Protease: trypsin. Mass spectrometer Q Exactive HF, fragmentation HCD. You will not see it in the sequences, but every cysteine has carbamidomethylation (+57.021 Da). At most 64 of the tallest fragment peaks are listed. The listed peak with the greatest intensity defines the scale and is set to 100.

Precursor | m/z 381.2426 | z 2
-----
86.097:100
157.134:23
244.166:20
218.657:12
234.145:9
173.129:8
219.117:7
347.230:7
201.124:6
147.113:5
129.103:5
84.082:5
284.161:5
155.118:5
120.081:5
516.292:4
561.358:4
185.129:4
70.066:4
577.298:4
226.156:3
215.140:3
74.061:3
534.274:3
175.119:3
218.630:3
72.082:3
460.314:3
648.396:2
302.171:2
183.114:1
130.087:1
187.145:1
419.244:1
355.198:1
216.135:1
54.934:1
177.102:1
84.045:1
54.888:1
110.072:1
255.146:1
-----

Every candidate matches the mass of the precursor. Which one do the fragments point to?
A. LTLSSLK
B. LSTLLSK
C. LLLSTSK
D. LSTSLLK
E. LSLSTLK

B, i.e. LSTLLSK. Matched b and y ions: 4 for A, 8 for B, 3 for C, 6 for D and 4 for E.

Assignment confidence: confident
Assignments: immonium T = 74.06 | immonium K-NH3 = 84.08 | immonium L/I = 86.10 | y1-H2O = 129.10 | y1-NH3 = 130.09 | y1 = 147.11 | a2 = 173.13 | b2-H2O = 183.11 | internal-TL-CO = 187.15 | b2 = 201.12 | internal-TL = 215.14 | y2-H2O = 216.14 | y2 = 234.15 | b3-H2O = 284.16 | b3 = 302.17 | y3 = 347.23 | y4 = 460.31 | y5 = 561.36 | y6 = 648.40